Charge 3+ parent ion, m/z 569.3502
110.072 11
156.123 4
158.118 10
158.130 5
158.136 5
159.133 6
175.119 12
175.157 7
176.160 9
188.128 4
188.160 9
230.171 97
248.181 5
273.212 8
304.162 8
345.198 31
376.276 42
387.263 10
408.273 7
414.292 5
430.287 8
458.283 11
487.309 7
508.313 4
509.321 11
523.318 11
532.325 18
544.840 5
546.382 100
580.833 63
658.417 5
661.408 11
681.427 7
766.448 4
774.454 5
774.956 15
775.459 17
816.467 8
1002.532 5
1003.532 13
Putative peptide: [TMT6plex]-DIK[TMT6plex]TEN[Deamidated]GLK[TMT6plex]
Est. probability: 99%
Monoisotopic mass: 1705.0230 Da; Measured neutral mass: 1705.029 Da; Residues the ladder does not order: T4-E5, G7-L8
Fragment matches:
- 546.382: y3
- 230.171: cleaved tag
- 580.833: b6++
- 376.276: y1
- 345.198: b1
- 661.408: y4
- 458.283: b2
- 523.318: b5++
- 430.287: a2
- 408.273: b3++
- 681.427: y8++

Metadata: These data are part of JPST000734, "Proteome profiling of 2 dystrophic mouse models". Sample organism: Mus musculus. The sample: strain: C57BL/6 background; material: tibialis anterior muscle; health: mixed: healthy and Duchenne muscular dystrophy models; time: 80 weeks of age; multiplexed genotypes: wild type, mdx, mdx52 (3 mice each); fraction: IEF fraction 43. Proteins were cut into peptides with trypsin. Peptides were fragmented with HCD and the spectra were recorded on Q Exactive.